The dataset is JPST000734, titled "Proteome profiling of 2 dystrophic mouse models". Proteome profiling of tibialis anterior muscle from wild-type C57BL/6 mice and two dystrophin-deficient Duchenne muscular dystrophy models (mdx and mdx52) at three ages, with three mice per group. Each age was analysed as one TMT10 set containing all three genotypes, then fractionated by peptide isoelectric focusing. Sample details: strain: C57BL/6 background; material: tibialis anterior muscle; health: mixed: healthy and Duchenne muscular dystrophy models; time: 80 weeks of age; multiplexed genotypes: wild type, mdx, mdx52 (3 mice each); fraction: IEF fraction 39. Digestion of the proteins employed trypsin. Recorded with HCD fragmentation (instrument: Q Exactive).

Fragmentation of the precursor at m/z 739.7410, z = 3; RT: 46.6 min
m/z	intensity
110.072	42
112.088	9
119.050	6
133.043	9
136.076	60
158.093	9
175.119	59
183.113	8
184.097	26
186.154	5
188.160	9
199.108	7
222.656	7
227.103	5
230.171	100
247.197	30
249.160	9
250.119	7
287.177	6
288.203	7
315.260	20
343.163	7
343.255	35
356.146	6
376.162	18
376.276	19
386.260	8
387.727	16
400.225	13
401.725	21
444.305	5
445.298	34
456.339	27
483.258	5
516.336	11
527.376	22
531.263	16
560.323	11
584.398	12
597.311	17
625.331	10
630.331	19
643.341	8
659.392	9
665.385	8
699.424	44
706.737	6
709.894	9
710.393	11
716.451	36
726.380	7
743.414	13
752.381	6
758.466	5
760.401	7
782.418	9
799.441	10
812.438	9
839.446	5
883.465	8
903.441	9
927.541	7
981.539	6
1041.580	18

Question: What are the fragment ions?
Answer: 175.119 -> y1; 444.305 -> y3; 222.656 -> y3(2+); 287.177 -> y4(2+); 799.441 -> y6; 400.225 -> y6(2+); 343.255 -> b1; 456.339 -> b2; 527.376 -> b3; 584.398 -> b4; 699.424 -> b5; 927.541 -> b6; 1041.580 -> b7; 709.894 -> b10(2+); 158.093 -> y1-17; 782.418 -> y6-17; 883.465 -> y7-17; 315.260 -> a1; 356.146 -> internal PEE; 625.331 -> internal PEELR; 112.088 -> immonium R-17; 136.076 -> immonium Y; 230.171 -> cleaved tag; 710.393 -> b10(2+)+i

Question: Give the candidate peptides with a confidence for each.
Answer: [+229.1629]-ILAGDK[+100.0160]NYITPEELRR
Certainty: very likely, 90%

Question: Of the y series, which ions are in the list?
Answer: y1, y3, y4 and y6.

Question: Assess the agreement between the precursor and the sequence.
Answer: theoretical_mz=739.7407; error=+0.4 ppm.